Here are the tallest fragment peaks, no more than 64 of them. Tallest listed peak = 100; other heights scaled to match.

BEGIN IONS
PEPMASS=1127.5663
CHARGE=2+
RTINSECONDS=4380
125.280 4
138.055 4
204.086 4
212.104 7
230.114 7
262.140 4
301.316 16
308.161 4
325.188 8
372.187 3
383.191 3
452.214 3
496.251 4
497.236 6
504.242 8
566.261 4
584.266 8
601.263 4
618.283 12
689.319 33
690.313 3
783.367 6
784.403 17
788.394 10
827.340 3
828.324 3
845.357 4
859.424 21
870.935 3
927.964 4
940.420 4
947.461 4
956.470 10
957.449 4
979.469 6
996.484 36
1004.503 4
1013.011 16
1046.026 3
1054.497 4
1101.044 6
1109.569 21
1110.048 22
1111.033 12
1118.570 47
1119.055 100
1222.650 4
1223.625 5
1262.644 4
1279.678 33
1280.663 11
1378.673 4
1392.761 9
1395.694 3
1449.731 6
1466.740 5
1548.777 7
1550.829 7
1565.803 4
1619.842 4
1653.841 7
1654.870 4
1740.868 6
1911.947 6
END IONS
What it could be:
1. QTIGNSCGTIGLIHAVANNQDK - 99%
Chemical formula: C93H156N30O33S
Precursor error: +0.4 ppm
Organism: Mus musculus
Matched peaks: 212.10 = b2-H2O, 230.11 = b2, 262.14 = y2, 325.19 = b3-H2O, 372.19 = y3-H2O, 383.19 = b4-NH3, 496.25 = b5-H2O, 497.24 = b5-NH3, 504.24 = y4, 584.27 = b6-NH3, 601.26 = y5-NH3, 618.28 = y5, 689.32 = y6, 788.39 = y7, 845.36 = b9-NH3, 859.42 = y8, 870.94 = y17++, 927.96 = y18++, 947.46 = y19-H2O++, 956.47 = y19++, 957.45 = b10-H2O, 979.47 = y9-NH3, 996.48 = y9, 1004.50 = y20-NH3++, 1013.01 = y20++, 1054.50 = b21++, 1109.57 = y10, 1118.57 = precursor-H2O++, 1119.06 = precursor-NH3++, 1222.65 = y11, 1262.64 = y12-NH3, 1279.68 = y12, 1378.67 = b14-NH3, 1392.76 = y13, 1395.69 = b14, 1449.73 = b15-NH3, 1466.74 = b15, 1548.78 = b16-NH3, 1550.83 = y15, 1565.80 = b16, 1619.84 = b17-NH3, 1653.84 = y16, 1740.87 = y17, 1911.95 = y19

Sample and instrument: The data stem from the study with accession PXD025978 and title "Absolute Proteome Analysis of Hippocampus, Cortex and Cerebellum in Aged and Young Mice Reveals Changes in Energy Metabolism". Species: Mus musculus. Experimental condition: strain: C57BL/10J; extract: SDS lysate, MED FASP LysC and trypsin digest. Proteins were subjected to digestion with trypsin. Acquired on Q Exactive HF with HCD.